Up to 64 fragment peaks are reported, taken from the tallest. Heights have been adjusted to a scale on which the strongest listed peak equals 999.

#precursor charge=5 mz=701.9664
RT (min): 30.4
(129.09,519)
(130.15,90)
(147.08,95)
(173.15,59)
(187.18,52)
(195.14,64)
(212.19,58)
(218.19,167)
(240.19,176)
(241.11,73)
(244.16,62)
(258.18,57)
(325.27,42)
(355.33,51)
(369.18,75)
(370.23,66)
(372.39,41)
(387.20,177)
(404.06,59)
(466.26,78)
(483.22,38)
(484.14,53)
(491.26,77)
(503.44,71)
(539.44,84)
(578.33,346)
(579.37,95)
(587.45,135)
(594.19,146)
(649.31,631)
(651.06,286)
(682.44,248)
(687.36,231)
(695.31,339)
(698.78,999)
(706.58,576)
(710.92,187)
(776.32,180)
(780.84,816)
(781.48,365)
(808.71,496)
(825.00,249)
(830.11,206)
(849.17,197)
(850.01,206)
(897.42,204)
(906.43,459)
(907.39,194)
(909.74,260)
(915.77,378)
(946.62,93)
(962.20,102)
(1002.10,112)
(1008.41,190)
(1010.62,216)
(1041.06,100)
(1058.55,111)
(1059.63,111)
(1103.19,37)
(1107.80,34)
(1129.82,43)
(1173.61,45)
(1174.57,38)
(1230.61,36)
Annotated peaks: 147.08 is y1, 218.19 is y2, 491.26 is y5, 578.33 is y6, 649.31 is y7, 325.27 is y7++, 906.43 is y10, 1173.61 is y13, 587.45 is y13++, 1230.61 is y14, 825.00 is y27+++, 1008.41 is y33+++, 258.18 is b2, 387.20 is b3, 484.14 is b4, 695.31 is b7, 808.71 is b16++, 830.11 is b26+++, 915.77 is b29+++, 129.09 is y1-H2O, 1058.55 is y12-H2O, 240.19 is b2-H2O, 369.18 is b3-H2O, 466.26 is b4-H2O, 897.42 is b9 or y20++, 579.37 is y6 isotope, 907.39 is y10 isotope, 1174.57 is y13 isotope
Possible peptides:
1) KEEPPGGSDHSGARPIPGPPKPSGPGLGSLASSSVAK, 99%
Molecular formula: C151H245N45O51 | Mass error: -0.1 ppm | Bond coverage: 16 of 36 | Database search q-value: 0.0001 | From protein: APC membrane recruitment protein 2 (Amer2, Q8CCJ4) | Species: Mus musculus | Residues whose order the peaks leave open: K1-E2, P5-G7, S8-H10, S11-I16, P17-S23, P25-G26, G28-S29, S33-V35

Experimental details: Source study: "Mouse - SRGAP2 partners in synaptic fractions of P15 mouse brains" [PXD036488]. The biological source of the sample is Mus musculus. Conditions of this sample: strain: Swiss; material: brain synaptic membrane fraction; time: postnatal day 15; extract: co-immunoprecipitation, on-bead tryptic digest. Protein cleavage by trypsin. Acquisition details: instrument Orbitrap Fusion, fragmentation HCD. Low-resolution MS/MS; allow 0.5 m/z on fragment masses.